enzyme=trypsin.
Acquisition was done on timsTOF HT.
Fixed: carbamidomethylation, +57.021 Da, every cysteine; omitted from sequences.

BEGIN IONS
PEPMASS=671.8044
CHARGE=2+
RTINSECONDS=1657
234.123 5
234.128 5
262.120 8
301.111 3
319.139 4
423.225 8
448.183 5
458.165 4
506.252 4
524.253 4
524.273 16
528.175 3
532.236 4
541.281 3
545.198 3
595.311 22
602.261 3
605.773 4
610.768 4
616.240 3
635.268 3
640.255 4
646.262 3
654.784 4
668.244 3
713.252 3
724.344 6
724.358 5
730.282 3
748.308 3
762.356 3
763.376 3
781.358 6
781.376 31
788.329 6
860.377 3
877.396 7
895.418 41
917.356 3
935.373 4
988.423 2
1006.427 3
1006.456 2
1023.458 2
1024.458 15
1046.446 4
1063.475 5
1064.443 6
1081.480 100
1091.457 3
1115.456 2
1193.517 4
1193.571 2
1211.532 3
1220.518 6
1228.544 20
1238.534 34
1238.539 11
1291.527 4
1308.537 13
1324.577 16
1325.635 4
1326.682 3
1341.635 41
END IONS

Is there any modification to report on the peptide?
None.

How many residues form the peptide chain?
Length: 12 residues.

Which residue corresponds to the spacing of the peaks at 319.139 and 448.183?
A residue mass of 129.043, that of glutamate (E), matches the observed gap of 129.044.

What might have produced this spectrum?
NFGENGEATFEK
How sure: very strong, 99%
Lower-ranked matches: none in contention

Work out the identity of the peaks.
234.123 -> a2; 262.120 -> b2; 319.139 -> b3; 423.225 -> y3; 448.183 -> b4; 524.273 -> y4; 532.236 -> y10-H2O 2+; 545.198 -> b5-NH3; 595.311 -> y5; 605.773 -> y11-H2O 2+; 724.344 -> y6; 730.282 -> b7-H2O; 781.376 -> y7; 877.396 -> y8-H2O; 895.418 -> y8; 1006.456 -> y9-H2O; 1024.458 -> y9; 1063.475 -> y10-H2O; 1064.443 -> y10-NH3; 1081.480 -> y10; 1211.532 -> y11-NH3; 1228.544 -> y11

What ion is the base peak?
m/z 1081.480 represents y10, namely the last 10 residues (GENGEATFEK), charge 1+.

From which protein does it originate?
DUF3276 family protein (D1631_17570, A0A3M7TJG7), residues 46 to 57.

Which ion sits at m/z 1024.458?
That peak, m/z 1024.458, is y9: the last 9 residues (ENGEATFEK), charge 1+.

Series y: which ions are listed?
y3, y4, y5, y6, y7, y8, y9, y10 and y11.